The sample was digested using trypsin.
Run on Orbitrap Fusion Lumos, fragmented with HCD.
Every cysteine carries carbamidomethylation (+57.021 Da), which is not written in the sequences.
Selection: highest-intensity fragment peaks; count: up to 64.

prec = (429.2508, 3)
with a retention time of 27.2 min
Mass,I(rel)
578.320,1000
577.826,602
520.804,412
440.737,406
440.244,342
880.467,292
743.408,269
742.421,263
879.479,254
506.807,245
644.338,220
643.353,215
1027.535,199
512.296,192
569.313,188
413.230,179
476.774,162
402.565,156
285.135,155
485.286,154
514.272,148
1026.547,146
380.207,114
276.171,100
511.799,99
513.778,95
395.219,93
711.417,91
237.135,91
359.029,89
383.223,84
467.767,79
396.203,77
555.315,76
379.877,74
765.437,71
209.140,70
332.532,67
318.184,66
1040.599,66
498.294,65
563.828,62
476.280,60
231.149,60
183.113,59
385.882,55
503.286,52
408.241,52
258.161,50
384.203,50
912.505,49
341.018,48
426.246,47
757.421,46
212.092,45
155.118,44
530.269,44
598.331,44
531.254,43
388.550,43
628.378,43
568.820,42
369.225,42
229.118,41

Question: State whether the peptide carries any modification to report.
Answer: No, there is none to report.

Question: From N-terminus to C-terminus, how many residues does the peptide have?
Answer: Length: 11 residues.

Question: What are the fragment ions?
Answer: 276.171 [b2]; 413.230 [b3]; 512.296 [b4]; 485.286 [b8^2+]; 1040.599 [b9]; 520.804 [b9^2+]; 577.826 [b10^2+]; 229.118 [y2-NH3]; 643.353 [y6-H2O]; 644.338 [y6-NH3]; 757.421 [y7-NH3]; 258.161 [b2-H2O]; 395.219 [b3-H2O]; 396.203 [b3-NH3]; 476.280 [b8-H2O^2+]; 476.774 [b8-NH3^2+]; 511.799 [b9-H2O^2+]; 568.820 [b10-H2O^2+]; 569.313 [b10-NH3^2+]; 384.203 [internal FHV]

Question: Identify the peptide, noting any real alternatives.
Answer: KFHVLRTSANL, firm

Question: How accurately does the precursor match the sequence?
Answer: Theory gives m/z 429.2507; the error is then +0.2 ppm.

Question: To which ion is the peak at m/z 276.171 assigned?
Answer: Ion: b2. m/z: 276.171. Corresponds to the first 2 residues (KF), charge 1+.